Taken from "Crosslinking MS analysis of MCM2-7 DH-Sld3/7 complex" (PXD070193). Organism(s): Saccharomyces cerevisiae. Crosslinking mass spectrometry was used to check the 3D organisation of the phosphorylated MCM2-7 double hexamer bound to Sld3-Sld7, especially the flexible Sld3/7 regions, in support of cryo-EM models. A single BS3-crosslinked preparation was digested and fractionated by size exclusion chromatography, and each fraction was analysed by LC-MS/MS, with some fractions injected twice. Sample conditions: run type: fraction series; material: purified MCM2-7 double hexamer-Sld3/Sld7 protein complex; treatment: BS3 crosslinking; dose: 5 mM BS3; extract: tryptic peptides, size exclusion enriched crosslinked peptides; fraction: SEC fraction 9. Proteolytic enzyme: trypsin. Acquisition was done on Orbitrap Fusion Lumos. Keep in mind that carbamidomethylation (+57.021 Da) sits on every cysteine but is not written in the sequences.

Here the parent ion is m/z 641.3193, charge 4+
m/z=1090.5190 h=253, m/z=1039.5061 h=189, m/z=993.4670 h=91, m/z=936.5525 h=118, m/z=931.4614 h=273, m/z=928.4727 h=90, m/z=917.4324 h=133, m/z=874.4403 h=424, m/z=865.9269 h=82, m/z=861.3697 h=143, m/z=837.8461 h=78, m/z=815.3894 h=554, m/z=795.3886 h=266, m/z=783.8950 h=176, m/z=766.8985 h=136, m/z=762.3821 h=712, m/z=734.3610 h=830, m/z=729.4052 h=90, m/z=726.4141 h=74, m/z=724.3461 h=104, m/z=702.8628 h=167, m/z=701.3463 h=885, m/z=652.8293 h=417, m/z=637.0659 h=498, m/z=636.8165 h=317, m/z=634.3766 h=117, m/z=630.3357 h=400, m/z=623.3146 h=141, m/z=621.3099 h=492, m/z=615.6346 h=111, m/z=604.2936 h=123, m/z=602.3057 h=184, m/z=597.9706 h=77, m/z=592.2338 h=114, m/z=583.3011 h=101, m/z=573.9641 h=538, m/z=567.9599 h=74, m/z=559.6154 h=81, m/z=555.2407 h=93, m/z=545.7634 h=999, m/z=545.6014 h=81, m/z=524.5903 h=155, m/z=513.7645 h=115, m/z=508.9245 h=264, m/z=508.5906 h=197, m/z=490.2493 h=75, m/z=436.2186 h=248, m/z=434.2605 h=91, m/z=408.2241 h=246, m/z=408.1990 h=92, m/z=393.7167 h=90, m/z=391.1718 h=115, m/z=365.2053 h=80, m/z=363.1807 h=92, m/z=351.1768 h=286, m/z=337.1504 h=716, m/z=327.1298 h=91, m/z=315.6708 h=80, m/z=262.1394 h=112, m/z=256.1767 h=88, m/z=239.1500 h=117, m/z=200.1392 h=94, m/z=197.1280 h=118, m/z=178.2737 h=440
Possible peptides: {"VRPYNVGSCKGMRELNPNDIDK": 0.90}
Modified residues: only the fixed ones; Formula: C107H176N34O35S2; Calculated monoisotopic mass: 2561.2479 Da; Mass error: +0.1 ppm; Bonds covered: 10 of 21; Taxon: Saccharomyces cerevisiae
Peak labels:
m/z=1090.5190 h=253 ann=unknown, m/z=1039.5061 h=189 ann=y9-H2O, m/z=993.4670 h=91 ann=unknown, m/z=936.5525 h=118 ann=unknown, m/z=931.4614 h=273 ann=b16^2, m/z=928.4727 h=90 ann=y8, m/z=917.4324 h=133 ann=y16^2, m/z=874.4403 h=424 ann=b15^2, m/z=865.9269 h=82 ann=b15-NH3^2, m/z=861.3697 h=143 ann=unknown, m/z=837.8461 h=78 ann=unknown, m/z=815.3894 h=554 ann=y7, m/z=795.3886 h=266 ann=unknown, m/z=783.8950 h=176 ann=unknown, m/z=766.8985 h=136 ann=unknown, m/z=762.3821 h=712 ann=unknown, m/z=734.3610 h=830 ann=unknown, m/z=729.4052 h=90 ann=b6, m/z=726.4141 h=74 ann=unknown, m/z=724.3461 h=104 ann=unknown, m/z=702.8628 h=167 ann=unknown, m/z=701.3463 h=885 ann=y6, m/z=652.8293 h=417 ann=unknown, m/z=637.0659 h=498 ann=precursor-NH3^4, m/z=636.8165 h=317 ann=precursor-H2O^4, m/z=634.3766 h=117 ann=unknown, m/z=630.3357 h=400 ann=b5, m/z=623.3146 h=141 ann=unknown, m/z=621.3099 h=492 ann=b16^3, m/z=615.6346 h=111 ann=unknown, m/z=604.2936 h=123 ann=y5, m/z=602.3057 h=184 ann=unknown, m/z=597.9706 h=77 ann=unknown, m/z=592.2338 h=114 ann=unknown, m/z=583.3011 h=101 ann=b15^3, m/z=573.9641 h=538 ann=unknown, m/z=567.9599 h=74 ann=unknown, m/z=559.6154 h=81 ann=unknown, m/z=555.2407 h=93 ann=internal-PNDID, m/z=545.7634 h=999 ann=unknown, m/z=545.6014 h=81 ann=b14^3, m/z=524.5903 h=155 ann=unknown, m/z=513.7645 h=115 ann=unknown, m/z=508.9245 h=264 ann=unknown, m/z=508.5906 h=197 ann=unknown, m/z=490.2493 h=75 ann=y4, m/z=436.2186 h=248 ann=unknown, m/z=434.2605 h=91 ann=unknown, m/z=408.2241 h=246 ann=unknown, m/z=408.1990 h=92 ann=y7^2, m/z=393.7167 h=90 ann=b7^2, m/z=391.1718 h=115 ann=unknown, m/z=365.2053 h=80 ann=b6^2, m/z=363.1807 h=92 ann=unknown, m/z=351.1768 h=286 ann=y6^2, m/z=337.1504 h=716 ann=unknown, m/z=327.1298 h=91 ann=internal-PND, m/z=315.6708 h=80 ann=b5^2, m/z=262.1394 h=112 ann=y2, m/z=256.1767 h=88 ann=b2, m/z=239.1500 h=117 ann=b2-NH3, m/z=200.1392 h=94 ann=unknown, m/z=197.1280 h=118 ann=unknown, m/z=178.2737 h=440 ann=unknown